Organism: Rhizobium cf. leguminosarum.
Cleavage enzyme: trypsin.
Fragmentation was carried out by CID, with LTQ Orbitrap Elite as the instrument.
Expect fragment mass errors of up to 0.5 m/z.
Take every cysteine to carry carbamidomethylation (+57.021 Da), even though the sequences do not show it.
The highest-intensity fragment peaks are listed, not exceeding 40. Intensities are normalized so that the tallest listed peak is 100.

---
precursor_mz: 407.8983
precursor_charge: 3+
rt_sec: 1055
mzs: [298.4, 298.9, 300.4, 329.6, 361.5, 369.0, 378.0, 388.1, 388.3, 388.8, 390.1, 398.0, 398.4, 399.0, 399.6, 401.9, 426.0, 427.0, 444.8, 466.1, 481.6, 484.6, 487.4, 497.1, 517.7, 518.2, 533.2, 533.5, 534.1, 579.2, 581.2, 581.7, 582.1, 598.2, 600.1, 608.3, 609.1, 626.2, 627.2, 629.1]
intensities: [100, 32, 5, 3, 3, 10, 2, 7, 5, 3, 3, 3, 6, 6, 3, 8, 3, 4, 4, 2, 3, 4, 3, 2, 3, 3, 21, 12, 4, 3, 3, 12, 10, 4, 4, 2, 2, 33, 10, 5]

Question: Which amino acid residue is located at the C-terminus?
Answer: Residue: arginine (R).

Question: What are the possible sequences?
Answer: RPGVSEARPPR
Assignment confidence: 90%

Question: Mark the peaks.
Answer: 298.4 (y5++); 369.0 (y3); 533.2 (y10++); 626.2 (b6); 627.2 (b6 13C)